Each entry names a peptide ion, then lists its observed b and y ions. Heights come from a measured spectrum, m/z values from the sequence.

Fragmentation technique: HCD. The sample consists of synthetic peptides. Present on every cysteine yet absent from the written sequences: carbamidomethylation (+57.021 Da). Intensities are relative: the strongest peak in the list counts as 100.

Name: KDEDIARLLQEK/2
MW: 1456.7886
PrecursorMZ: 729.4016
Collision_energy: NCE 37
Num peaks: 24
147.113 67 y(1)
244.129 35 b(2)
276.155 16 y(2)
373.172 12 b(3)
404.214 12 y(3)
488.199 19 b(4)
517.298 12 y(4)
591.828 16 b(10)^2
601.283 9 b(5)
607.841 16 y(10)^2
630.382 9 y(5)
656.349 12 b(11)^2
665.354 14 y(11)^2
786.483 9 y(6)
828.421 21 b(7)
857.520 58 y(7)
941.505 16 b(8)
970.604 60 y(8)
1054.589 37 b(9)
1085.631 37 y(9)
1182.648 23 b(10)
1214.674 44 y(10)
1311.690 16 b(11)
1329.701 100 y(11)

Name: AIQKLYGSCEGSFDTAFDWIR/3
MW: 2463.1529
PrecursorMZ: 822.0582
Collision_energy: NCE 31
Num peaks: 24
175.119 41 y(1)
185.128 26 b(2)
288.203 17 y(2)
313.187 23 b(3)
441.282 8 b(4)
474.282 79 y(3)
554.366 33 b(5)
589.309 36 y(4)
717.429 26 b(6)
736.378 85 y(5)
774.451 8 b(7)
807.415 68 y(6)
861.483 11 b(8)
908.462 82 y(7)
1021.514 6 b(9)
1023.489 100 y(8)
1150.556 6 b(10)
1170.558 41 y(9)
1207.578 5 b(11)
1257.590 17 y(10)
1294.610 6 b(12)
1314.611 29 y(11)
1443.654 5 y(12)
1747.738 3 y(15)

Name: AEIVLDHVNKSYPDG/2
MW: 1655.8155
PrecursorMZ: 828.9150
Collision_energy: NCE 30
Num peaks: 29
191.066 1 y(2)
201.087 18 b(2)
288.119 100 y(3)
314.171 30 b(3)
413.239 14 b(4)
451.182 11 y(4)
508.743 3 y(9)^2
526.324 2 b(5)
566.257 2 y(10)^2
603.828 4 b(11)^2
622.799 4 y(11)^2
641.350 2 b(6)
666.309 4 y(6)
672.333 6 y(12)^2
685.359 4 b(12)^2
728.875 6 y(13)^2
778.409 8 b(7)
780.352 6 y(7)
791.399 3 b(14)^2
877.478 10 b(8)
879.421 5 y(8)
991.521 6 b(9)
1016.480 8 y(9)
1119.616 6 b(10)
1131.506 9 y(10)
1206.648 2 b(11)
1244.591 6 y(11)
1343.659 3 y(12)
1369.711 17 b(12)

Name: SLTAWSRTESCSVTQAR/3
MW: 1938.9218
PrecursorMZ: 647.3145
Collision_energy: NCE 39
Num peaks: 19
159.092 54 immonium W
175.119 100 y(1)
201.123 67 b(2)
246.156 23 y(2)
302.171 15 b(3)
373.208 7 b(4)
374.215 10 y(3)
475.262 38 y(4)
574.331 18 y(5)
646.320 7 b(6)
661.363 35 y(6)
691.328 34 y(12)^2
784.368 76 y(13)^2
819.886 51 y(14)^2
821.393 11 y(7)
870.410 79 y(15)^2
908.425 30 y(8)
1037.468 15 y(9)
1138.516 29 y(10)

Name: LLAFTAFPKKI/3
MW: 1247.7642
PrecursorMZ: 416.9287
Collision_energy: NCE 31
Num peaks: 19
132.102 10 y(1)
227.175 44 b(2)
243.176 8 y(4)^2
260.197 50 y(2)
298.213 6 b(3)
316.710 9 y(5)^2
352.229 5 y(6)^2
388.292 14 y(3)
402.753 33 y(7)^2
476.287 38 y(8)^2
485.345 100 y(4)
511.805 31 y(9)^2
559.342 2 b(10)^2
568.347 7 y(10)^2
632.413 37 y(5)
703.450 30 y(6)
804.498 55 y(7)
951.566 12 y(8)
1022.603 5 y(9)

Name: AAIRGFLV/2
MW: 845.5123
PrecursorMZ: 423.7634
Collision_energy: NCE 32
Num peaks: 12
118.086 49 y(1)
143.081 7 b(2)
231.170 11 y(2)
256.166 3 b(3)
308.682 1 b(6)^2
412.267 10 b(4)
469.288 9 b(5)
591.361 9 y(5)
616.357 100 b(6)
704.445 32 y(6)
729.441 54 b(7)
775.482 11 y(7)

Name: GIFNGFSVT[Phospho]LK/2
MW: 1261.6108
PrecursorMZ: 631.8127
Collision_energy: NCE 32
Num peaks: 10
147.113 44 y(1)
171.113 49 b(2)
260.197 23 y(2)
318.181 15 b(3)
441.211 15 y(3)
627.311 65 y(5)
774.380 32 y(6)
831.401 100 y(7)
945.444 64 y(8)
1092.513 50 y(9)

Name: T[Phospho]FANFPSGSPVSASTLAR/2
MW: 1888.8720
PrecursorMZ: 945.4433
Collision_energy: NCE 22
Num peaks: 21
175.119 3 y(1)
246.156 3 y(2)
400.127 5 b(3)
460.288 3 y(4)
514.170 5 b(4)
547.320 5 y(5)
615.328 12 y(13)^2
618.357 4 y(6)
661.238 29 b(5)
688.862 15 y(14)^2
705.389 8 y(7)
745.884 18 y(15)^2
781.402 15 y(16)^2
854.936 4 y(17)^2
901.510 28 y(9)
988.542 8 y(10)
1045.564 8 y(11)
1132.596 6 y(12)
1229.648 100 y(13)
1376.717 7 y(14)
1490.760 10 y(15)